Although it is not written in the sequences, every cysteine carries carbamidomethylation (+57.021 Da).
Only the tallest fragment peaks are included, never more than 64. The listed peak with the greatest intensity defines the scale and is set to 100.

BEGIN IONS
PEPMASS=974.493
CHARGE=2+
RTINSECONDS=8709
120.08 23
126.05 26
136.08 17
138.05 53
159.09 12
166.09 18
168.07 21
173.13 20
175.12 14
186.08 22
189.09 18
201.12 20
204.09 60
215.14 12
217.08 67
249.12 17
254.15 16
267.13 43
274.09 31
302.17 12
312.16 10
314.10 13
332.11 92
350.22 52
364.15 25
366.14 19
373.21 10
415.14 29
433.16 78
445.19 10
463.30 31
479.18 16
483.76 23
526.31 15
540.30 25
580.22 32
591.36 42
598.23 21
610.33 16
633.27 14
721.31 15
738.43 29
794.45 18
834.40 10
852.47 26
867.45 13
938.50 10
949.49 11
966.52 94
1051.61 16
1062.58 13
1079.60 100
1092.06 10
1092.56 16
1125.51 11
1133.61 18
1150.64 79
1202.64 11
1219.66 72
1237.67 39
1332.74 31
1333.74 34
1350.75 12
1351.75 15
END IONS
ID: VIHLQFNNIASITDDTF
Confidence: very high, 99%
PTMs: none
Monoisotopic mass: 1946.9738 Da
Matched intensity: 74%
Bond coverage: 12 of 16
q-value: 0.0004
Neutral mass: 1946.971 Da
Termini: one end was not made by the enzyme
Peaks accounted for:
120.08  imm. F
166.09  y1
173.13  internal SI-CO
189.09  internal TD-CO
201.12  internal SI
215.14  internal IT
217.08  internal TD
249.12  y2-H2O
267.13  y2
302.17  internal SIT
314.10  internal TDD-H2O
332.11  internal TDD
350.22  b3
364.15  y3-H2O
373.21  internal ASIT
433.16  internal TDDT
445.19  internal ITDD
463.30  b4
479.18  y4-H2O
483.76  b8 2+
540.30  b9 2+
580.22  y5-H2O
591.36  b5
598.23  y5
610.33  b11-H2O 2+
738.43  b6
852.47  b7
949.49  b8-NH3
966.52  b8
1051.61  a9
1062.58  b9-NH3
1079.60  b9
1133.61  b10-NH3
1150.64  b10
1219.66  b11-H2O
1237.67  b11
1332.74  b12-H2O
1333.74  b12-H2O iso1
1350.75  b12
1351.75  b12 iso1

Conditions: In terms of species, the sample is from Homo sapiens. Conditions of this sample: material: intervertebral disc; extract: 4M guanidine hydrochloride extract, tryptic peptides; fraction: high pH reversed-phase fraction 2. Enzyme used for proteolysis: trypsin. Spectra were recorded on Orbitrap Fusion Lumos using HCD fragmentation.